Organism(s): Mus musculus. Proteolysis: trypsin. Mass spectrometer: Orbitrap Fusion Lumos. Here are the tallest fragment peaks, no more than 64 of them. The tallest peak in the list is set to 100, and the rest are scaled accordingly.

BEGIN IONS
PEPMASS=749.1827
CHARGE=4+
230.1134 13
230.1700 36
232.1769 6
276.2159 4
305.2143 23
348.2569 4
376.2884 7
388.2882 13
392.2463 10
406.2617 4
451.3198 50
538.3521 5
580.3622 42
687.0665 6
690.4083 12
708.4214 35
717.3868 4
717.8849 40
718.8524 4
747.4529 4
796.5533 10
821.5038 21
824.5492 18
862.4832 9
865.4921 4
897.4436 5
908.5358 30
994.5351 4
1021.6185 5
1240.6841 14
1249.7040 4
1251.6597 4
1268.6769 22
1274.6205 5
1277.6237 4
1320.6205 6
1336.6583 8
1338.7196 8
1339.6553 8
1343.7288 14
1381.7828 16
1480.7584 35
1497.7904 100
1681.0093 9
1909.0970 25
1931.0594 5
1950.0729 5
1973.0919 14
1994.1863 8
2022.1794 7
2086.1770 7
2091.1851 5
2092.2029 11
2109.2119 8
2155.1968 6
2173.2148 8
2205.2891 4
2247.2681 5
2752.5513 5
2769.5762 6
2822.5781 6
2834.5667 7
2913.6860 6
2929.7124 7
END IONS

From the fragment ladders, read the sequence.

A precursor at m/z 749.1827 with charge 4+ means a neutral mass of 2992.702 Da.

Starting from water plus a proton (19.018), the y series reads from the C-terminus:
y1 451.3198: +432.3020 = K(+304.21)
y2 580.3622: +129.0424 = E
y3 708.4214: +128.0592 = Q
y4 821.5038: +113.0824 = L/I
y5 908.5358: +87.0320 = S
y6 1021.6185: +113.0827 = L/I
y8 1249.7040: +228.0855 = tentatively M + P, or N + N, order unknown
Remainder from the last y ion to MH+: 1744.00 = unidentified residues

Reading from the N-terminal end, the b series starts at a proton (1.007):
b1 392.2463: +391.2390 = S with the terminal +304.21
b2 824.5492: +432.3029 = K(+304.21)
b? 1973.0919: +1148.5427 = unidentified residues
b? 2086.1770: +113.0851 = L/I
b? 2173.2148: +87.0378 = S

Across the two ladders, b 824.5492 to the complement of y 1249.7040: 920.46 = unidentified residues

Partial sequence: [+304.2071]-SK[+304.2071](920.46 Da)(228.0855 Da)LSLQEK[+304.2071]. Leu and Ile weigh the same, so both are written L.

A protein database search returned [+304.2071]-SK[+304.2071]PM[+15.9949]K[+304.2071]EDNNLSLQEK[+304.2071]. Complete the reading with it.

920.46: PM[+15.9949]K[+304.2071]ED, 920.460 by calculation
228.0855: NN, 228.086 by calculation
The peptide's calculated mass is 2992.701 Da.

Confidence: 0.99
Ion assignments: y1 = 451.3198, y2 = 580.3622, y3 = 708.4214, y5 = 908.5358, b9-CH4SO = 1909.0970, whole tag = 305.2143, y4 = 821.5038, b2 = 824.5492, b9 = 1973.0919, y3-H2O = 690.4083, a2 = 796.5533, b1 = 392.2463, b7-CH4SO = 1681.0093, b11 = 2173.2148, b11-CH4SO = 2109.2119, b10-CH4SO = 2022.1794, b10 = 2086.1770, b11-H2O = 2155.1968, y6 = 1021.6185, y8 = 1249.7040